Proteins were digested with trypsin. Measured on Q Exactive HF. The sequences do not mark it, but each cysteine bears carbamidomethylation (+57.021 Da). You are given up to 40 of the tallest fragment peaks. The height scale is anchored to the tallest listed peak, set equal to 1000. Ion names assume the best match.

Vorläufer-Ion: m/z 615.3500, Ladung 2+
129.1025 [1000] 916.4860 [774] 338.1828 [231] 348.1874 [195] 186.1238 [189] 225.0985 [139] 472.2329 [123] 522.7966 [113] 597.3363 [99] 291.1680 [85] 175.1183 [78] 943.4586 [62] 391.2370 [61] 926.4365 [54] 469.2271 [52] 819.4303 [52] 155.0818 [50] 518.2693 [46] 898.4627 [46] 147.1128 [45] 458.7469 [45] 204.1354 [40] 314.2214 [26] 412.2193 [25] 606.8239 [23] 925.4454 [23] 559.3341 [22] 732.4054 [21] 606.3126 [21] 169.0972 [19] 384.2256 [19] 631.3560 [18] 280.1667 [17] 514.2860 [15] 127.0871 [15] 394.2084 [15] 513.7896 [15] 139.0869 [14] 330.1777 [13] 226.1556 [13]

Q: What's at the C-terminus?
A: R, arginine.

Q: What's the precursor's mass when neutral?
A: Computed: 1228.685 Da. Method: (m/z − 1.00728) × 2.

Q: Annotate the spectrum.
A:
y9	916.4860
b2	186.1238
y10²⁺	522.7966
y1	175.1183
y8	819.4303
y5	518.2693
y9-H2O	898.4627
y9²⁺	458.7469
b3	314.2214
y7	732.4054
b2-NH3	169.0972
y6	631.3560
y10-NH3²⁺	514.2860
y10-H2O²⁺	513.7896

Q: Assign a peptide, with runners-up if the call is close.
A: GKKPSTLGANTR - 99%